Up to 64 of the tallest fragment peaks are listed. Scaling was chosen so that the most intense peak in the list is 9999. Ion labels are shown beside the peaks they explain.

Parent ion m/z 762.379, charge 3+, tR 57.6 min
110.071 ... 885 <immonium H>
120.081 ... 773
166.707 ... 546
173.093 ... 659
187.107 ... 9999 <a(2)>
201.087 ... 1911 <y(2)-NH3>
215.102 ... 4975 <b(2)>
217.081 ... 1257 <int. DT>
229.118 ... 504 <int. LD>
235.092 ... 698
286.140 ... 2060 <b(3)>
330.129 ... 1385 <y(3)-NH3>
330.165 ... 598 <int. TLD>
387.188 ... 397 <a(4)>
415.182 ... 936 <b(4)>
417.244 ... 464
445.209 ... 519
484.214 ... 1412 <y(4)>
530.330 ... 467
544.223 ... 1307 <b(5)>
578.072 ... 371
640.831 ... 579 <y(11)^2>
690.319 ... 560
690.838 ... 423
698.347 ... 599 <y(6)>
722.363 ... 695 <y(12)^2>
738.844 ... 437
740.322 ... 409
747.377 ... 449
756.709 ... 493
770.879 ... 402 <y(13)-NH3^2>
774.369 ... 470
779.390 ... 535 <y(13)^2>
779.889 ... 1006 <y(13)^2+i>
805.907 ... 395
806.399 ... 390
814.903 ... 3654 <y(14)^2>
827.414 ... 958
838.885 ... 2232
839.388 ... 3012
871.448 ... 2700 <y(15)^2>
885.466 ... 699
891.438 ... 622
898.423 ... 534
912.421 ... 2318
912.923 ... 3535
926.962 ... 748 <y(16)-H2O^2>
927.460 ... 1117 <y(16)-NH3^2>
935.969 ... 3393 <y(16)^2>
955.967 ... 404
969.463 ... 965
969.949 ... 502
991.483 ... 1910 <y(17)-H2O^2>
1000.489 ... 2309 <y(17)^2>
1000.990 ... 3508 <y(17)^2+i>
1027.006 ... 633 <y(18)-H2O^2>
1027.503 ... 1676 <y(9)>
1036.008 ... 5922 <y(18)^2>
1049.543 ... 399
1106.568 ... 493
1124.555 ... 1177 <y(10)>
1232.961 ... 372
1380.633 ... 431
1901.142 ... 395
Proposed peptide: DVAEEIANYRPTLDTLHEQA
Match confidence: 99%
Mods: none | Chemical formula: C98H153N27O36 | Theoretical neutral mass: 2284.0972 Da | Cleavages seen: 12 of 19 | Protein match: Spectrin beta chain, non-erythrocytic 1 (SPTBN1, Q01082) | Protein positions: 788-807 | Species: Homo sapiens | Residues the ladder does not order: D1-V2, T12-D14, T15-L16, H17-A20

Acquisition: Derived from Homo sapiens. Experimental condition: clinical group: histologically normal; time: adult; material: lung; extract: basic reversed-phase peptide fractionation; method: basic reversed-phase fractionation, LTQ Orbitrap Velos; fraction: 06. Acquired with HCD fragmentation.